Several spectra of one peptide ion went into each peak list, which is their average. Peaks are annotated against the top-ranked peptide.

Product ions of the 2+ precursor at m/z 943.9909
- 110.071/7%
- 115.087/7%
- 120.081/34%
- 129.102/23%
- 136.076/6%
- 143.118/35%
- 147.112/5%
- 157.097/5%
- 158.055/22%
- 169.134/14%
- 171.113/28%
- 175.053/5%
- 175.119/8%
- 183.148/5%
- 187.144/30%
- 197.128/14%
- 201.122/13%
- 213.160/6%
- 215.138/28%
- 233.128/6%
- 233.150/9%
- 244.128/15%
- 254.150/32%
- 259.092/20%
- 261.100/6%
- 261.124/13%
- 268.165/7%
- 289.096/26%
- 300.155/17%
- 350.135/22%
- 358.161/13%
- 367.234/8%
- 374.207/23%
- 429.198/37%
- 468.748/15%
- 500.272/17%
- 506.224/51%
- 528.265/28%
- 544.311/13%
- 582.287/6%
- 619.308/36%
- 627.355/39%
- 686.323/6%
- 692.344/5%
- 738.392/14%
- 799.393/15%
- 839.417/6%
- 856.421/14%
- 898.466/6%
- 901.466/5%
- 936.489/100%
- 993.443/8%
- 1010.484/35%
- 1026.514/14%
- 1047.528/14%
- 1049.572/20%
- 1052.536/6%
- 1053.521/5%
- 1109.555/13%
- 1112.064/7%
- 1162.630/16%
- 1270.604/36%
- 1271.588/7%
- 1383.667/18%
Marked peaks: 233.150 (y2), 171.113 (b2), 300.155 (b3), 429.198 (b4), 528.265 (b5), 1010.484 (b10), 1270.604 (b12), 1383.667 (b13), 215.138 (y2-H2O), 993.443 (b10-NH3), 143.118 (a2), 500.272 (a5), 254.150 (VGP internal), 358.161 (EEV internal), 374.207 (PYI internal), 544.311 (PYIVA internal), 686.323 (PN(deam)NVPY internal), 136.076 (immonium Y), 1271.588 (b12+i)
Assignment: GIEEVGPN(deam)NVPYIVATIT [weak] / GIEEVGPNN(deam)VPYIVATIT [very weak]
From protein: Tryptophanase (tnaA, P0A853) | Protein positions: 179-196

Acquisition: The sample was sourced from Escherichia coli. MS2 fragmentation method: HCD.